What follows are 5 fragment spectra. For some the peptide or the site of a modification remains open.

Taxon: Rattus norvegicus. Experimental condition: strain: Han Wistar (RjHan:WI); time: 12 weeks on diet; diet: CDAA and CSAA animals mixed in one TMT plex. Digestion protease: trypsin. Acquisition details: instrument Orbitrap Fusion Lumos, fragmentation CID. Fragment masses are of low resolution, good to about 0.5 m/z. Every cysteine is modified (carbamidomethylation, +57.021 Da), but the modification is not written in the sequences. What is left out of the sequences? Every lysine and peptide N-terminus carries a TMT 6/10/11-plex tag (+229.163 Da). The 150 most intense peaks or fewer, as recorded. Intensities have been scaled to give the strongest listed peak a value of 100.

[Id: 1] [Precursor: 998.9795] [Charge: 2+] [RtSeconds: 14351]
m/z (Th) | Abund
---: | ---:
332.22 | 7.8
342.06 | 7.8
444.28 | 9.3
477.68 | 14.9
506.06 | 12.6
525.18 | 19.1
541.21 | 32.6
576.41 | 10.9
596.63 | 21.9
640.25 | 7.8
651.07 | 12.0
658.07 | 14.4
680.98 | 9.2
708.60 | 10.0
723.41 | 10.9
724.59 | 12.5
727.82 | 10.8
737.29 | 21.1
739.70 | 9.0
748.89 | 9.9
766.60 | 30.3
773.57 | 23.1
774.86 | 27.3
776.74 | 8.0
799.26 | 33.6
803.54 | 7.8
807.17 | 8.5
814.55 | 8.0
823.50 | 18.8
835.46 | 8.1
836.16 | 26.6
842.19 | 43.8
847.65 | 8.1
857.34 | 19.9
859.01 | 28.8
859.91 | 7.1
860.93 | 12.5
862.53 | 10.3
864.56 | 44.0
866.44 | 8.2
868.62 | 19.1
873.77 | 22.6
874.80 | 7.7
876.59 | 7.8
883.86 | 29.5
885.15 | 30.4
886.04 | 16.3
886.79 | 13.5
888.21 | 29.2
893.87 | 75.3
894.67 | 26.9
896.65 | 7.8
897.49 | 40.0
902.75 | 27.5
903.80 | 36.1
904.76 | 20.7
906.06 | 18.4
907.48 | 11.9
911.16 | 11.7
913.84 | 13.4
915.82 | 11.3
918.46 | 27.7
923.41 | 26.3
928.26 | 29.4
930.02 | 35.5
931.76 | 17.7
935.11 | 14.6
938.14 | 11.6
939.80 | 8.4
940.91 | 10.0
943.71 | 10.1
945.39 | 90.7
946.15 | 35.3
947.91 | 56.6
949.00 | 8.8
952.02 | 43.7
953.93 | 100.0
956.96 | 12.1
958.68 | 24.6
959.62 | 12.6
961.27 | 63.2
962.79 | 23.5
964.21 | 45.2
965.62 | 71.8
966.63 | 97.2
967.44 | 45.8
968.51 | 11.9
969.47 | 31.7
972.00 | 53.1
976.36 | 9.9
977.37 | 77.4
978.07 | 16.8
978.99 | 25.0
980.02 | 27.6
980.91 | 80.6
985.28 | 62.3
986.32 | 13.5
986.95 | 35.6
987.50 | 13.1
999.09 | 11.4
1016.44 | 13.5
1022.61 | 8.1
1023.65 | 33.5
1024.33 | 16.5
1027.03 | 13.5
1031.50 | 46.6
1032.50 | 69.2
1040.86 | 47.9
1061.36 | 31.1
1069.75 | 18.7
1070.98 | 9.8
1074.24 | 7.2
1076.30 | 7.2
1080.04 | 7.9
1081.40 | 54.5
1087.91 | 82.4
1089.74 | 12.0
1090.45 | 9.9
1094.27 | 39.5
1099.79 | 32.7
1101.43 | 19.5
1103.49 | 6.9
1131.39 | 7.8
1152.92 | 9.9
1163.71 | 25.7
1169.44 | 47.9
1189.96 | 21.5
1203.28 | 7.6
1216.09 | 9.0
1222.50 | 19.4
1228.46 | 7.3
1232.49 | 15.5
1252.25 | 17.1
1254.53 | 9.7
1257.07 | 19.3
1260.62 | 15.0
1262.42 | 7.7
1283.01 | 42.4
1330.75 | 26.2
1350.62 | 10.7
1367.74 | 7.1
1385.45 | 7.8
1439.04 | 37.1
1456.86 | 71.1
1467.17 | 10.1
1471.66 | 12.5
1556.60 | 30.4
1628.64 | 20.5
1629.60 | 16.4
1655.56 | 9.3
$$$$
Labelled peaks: no ion series assigned
Rank 1: unknown

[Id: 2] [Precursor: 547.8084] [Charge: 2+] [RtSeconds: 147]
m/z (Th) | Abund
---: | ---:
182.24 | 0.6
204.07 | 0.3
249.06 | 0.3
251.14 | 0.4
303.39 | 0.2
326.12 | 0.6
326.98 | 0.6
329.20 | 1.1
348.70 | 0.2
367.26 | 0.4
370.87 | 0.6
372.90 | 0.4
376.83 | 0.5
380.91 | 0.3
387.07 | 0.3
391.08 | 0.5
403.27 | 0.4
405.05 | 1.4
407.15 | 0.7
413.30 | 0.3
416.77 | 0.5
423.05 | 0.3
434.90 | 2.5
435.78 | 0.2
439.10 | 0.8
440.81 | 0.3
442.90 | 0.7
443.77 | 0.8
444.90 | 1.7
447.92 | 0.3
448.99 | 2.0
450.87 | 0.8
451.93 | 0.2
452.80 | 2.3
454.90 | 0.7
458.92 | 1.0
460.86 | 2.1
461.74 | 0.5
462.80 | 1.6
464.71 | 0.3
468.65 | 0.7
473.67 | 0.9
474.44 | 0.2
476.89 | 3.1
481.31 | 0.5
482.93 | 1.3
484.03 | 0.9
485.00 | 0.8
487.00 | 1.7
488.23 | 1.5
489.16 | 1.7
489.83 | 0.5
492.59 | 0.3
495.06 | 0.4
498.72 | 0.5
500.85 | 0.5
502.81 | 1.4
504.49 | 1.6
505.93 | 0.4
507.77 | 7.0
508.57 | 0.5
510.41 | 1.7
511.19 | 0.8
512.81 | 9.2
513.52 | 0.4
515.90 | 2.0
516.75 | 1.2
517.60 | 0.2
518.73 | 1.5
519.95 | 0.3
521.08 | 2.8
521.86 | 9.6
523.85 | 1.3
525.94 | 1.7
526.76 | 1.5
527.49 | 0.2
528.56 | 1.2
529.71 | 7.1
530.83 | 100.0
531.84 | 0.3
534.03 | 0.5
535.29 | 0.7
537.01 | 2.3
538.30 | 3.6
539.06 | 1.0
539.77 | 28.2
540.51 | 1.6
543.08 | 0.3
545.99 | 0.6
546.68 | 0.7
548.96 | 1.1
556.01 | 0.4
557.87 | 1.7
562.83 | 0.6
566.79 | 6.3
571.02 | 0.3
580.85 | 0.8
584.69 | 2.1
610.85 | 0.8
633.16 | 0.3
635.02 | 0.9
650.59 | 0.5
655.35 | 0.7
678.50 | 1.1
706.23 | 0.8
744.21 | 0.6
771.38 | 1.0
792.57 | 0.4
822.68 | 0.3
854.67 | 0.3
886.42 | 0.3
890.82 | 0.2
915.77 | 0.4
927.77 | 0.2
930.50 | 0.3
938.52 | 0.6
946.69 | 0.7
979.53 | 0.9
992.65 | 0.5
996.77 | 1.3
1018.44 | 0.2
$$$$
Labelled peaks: no ion series assigned
Rank 1: unknown

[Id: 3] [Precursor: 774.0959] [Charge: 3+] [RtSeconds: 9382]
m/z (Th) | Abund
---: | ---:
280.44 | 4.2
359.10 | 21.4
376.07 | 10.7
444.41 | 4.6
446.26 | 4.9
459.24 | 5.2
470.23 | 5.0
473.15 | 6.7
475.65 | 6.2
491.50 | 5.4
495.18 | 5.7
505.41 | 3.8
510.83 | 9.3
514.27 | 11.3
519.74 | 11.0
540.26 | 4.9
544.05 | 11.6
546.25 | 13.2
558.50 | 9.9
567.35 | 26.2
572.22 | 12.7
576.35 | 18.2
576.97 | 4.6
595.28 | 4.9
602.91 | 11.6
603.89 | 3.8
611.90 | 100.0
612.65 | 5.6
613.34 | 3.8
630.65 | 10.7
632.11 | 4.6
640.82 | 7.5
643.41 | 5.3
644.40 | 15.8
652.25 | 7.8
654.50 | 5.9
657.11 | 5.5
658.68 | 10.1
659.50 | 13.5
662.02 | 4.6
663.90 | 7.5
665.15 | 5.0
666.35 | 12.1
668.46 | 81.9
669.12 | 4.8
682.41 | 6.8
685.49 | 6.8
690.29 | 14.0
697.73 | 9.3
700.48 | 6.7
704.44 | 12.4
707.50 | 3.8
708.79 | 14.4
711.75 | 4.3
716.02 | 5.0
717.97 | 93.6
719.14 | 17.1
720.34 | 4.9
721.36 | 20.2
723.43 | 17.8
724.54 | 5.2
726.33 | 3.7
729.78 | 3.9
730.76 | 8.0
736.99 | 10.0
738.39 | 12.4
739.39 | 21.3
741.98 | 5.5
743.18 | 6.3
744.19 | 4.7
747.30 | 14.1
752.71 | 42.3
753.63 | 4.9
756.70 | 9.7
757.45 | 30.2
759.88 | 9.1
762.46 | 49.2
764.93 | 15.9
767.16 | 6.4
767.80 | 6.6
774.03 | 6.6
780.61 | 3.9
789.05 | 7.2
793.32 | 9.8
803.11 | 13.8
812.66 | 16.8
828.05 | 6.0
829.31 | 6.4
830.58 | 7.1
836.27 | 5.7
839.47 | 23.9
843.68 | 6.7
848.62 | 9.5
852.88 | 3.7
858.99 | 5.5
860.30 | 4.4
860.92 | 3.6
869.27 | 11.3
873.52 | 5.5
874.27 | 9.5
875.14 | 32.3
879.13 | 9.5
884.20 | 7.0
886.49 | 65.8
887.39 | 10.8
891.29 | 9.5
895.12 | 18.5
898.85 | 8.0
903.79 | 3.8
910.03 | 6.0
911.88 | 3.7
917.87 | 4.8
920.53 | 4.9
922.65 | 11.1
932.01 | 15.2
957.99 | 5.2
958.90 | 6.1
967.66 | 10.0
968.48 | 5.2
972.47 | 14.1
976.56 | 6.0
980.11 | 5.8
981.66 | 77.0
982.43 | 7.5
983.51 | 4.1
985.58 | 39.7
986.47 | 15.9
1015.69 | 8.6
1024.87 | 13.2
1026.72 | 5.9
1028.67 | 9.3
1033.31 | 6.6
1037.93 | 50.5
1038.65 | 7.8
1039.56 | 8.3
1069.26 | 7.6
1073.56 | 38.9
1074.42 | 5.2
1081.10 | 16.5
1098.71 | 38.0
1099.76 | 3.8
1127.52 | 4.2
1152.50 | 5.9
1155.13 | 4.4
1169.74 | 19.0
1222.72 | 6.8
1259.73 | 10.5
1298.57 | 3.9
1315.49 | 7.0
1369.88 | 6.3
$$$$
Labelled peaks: no ion series assigned
Rank 1: none found

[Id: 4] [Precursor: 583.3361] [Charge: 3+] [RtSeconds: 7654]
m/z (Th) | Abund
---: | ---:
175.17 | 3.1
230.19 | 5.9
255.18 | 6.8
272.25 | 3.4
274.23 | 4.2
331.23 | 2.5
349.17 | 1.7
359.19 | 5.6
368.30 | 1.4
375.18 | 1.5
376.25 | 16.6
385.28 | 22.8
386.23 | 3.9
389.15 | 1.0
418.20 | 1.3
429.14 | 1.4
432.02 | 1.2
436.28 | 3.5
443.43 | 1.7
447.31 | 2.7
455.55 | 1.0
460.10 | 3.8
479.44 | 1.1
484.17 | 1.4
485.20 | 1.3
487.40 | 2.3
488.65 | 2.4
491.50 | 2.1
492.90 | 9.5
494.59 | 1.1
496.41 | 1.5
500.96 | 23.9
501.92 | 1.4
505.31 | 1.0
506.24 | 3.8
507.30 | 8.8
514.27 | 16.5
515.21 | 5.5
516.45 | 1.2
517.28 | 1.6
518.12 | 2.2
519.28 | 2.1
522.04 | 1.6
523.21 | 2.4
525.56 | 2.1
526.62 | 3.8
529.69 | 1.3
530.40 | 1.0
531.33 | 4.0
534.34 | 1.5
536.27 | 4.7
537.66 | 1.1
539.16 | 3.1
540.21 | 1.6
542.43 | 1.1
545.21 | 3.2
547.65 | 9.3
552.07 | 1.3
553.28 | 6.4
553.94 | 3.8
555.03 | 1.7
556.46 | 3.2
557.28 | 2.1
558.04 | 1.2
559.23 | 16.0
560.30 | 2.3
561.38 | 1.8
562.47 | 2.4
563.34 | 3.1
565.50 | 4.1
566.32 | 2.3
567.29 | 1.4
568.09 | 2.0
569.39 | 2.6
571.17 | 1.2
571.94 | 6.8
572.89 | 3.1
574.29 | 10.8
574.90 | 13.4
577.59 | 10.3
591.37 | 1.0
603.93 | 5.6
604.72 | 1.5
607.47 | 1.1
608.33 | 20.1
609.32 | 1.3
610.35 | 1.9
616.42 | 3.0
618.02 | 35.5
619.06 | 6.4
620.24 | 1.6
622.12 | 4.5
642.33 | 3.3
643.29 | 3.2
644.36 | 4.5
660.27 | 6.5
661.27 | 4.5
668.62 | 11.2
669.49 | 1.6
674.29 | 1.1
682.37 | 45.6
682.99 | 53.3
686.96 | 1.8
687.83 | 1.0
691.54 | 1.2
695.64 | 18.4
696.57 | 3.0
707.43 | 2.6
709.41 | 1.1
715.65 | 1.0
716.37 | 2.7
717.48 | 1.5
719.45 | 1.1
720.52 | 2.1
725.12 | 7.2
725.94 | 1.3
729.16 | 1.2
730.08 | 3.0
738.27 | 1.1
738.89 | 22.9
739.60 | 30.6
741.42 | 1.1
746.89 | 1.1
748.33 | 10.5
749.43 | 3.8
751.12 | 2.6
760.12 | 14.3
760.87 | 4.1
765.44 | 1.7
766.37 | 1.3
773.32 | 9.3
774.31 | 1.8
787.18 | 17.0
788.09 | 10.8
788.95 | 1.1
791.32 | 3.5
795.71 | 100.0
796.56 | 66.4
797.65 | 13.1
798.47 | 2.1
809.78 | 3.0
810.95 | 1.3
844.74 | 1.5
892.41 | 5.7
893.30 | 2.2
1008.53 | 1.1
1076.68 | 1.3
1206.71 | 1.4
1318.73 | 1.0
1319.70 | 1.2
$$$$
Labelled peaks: y1 +R at 175.17 | y2 +P at 272.25 | y3 +L at 385.28 | y4 +E at 514.27 | y6(2+) +KE at 500.96 | y7(2+) +E at 565.50 | y9(2+) +FL at 695.64 | b1 +E at 359.19 | b2 +F at 506.24 | b4 +LE at 748.33 | b5(2+) +K at 553.28 | b6(2+) +E at 618.02 | b7(2+) +E at 682.37 | b8(2+) +L at 738.89 | a1 at 331.23 | p-H2O(3+) at 577.59 | y3 M+1 at 386.23 | y4 M+1 at 515.21 | b4 M+1 at 749.43
Rank 1: EFLEKEELPR (98%)
Molecular formula: C74[13C]8H132N16[15N]2O23

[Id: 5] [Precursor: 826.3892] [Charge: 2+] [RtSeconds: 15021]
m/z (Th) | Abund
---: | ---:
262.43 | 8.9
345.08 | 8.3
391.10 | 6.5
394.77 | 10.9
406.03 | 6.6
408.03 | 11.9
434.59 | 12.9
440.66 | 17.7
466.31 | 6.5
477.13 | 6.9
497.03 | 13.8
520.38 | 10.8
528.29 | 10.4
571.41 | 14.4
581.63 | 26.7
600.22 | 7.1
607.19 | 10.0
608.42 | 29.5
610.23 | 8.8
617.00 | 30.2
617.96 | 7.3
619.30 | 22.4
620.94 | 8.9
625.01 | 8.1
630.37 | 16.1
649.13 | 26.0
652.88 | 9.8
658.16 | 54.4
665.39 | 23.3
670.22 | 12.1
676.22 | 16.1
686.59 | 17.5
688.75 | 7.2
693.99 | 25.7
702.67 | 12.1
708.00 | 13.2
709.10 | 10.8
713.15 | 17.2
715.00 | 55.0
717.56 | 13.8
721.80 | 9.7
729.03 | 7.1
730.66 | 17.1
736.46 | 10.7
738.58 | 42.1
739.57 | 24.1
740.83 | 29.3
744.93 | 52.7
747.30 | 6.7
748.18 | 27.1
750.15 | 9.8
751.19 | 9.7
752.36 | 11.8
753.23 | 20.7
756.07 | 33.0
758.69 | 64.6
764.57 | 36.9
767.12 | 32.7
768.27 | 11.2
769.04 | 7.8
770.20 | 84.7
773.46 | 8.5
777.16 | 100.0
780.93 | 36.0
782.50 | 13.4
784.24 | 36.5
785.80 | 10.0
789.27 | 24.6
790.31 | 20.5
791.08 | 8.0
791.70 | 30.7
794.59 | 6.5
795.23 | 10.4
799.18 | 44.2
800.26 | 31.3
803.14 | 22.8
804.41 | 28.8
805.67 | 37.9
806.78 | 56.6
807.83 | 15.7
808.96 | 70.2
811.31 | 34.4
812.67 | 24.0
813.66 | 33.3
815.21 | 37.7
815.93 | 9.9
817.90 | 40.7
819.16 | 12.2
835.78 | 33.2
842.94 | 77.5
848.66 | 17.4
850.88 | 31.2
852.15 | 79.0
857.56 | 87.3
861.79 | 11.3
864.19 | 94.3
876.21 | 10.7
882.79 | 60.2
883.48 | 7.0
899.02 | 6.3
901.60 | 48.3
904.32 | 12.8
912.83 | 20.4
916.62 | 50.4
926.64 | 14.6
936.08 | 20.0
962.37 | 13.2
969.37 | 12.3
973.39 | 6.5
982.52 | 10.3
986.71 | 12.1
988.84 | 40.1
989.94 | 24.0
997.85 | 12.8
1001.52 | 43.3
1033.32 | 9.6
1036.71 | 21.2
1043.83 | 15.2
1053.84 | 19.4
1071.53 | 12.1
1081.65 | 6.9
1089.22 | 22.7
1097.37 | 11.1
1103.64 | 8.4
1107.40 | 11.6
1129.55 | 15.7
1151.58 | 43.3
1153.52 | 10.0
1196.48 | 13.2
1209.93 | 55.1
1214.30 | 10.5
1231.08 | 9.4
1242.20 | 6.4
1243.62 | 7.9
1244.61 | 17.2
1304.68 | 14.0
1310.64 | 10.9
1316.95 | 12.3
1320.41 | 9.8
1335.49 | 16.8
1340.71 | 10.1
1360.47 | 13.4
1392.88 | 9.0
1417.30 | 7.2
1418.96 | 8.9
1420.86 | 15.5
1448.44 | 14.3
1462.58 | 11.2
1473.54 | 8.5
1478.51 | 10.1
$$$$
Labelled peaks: no ion series assigned
Rank 1: no reliable match